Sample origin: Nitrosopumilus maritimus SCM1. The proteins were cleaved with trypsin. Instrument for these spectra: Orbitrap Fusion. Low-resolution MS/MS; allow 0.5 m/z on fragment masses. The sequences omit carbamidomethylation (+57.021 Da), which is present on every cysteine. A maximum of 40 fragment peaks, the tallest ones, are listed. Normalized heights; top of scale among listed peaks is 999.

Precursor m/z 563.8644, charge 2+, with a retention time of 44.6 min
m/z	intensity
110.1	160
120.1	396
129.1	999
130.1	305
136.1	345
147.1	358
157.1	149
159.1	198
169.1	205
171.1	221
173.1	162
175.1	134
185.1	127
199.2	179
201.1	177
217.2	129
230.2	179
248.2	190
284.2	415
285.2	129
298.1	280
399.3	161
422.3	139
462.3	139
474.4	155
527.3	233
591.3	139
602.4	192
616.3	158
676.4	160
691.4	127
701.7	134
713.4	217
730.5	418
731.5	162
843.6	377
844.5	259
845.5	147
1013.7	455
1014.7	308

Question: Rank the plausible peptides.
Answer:
- IGLLQQLLTK [99%]

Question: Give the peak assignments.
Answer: y1-H2O 129.1, y1 147.1, b2 171.1, y2-H2O 230.2, y2 248.2, b3 284.2, y7²⁺ 422.3, y4 474.4, y5 602.4, y6-NH3 713.4, y6 730.5, y6 isotope 731.5, y7 843.6, y7 isotope 844.5, y9 1013.7, y9 isotope 1014.7

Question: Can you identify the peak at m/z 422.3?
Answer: At m/z 422.3 the ion is y7²⁺, which denotes the last 7 residues (LQQLLTK), charge 2+.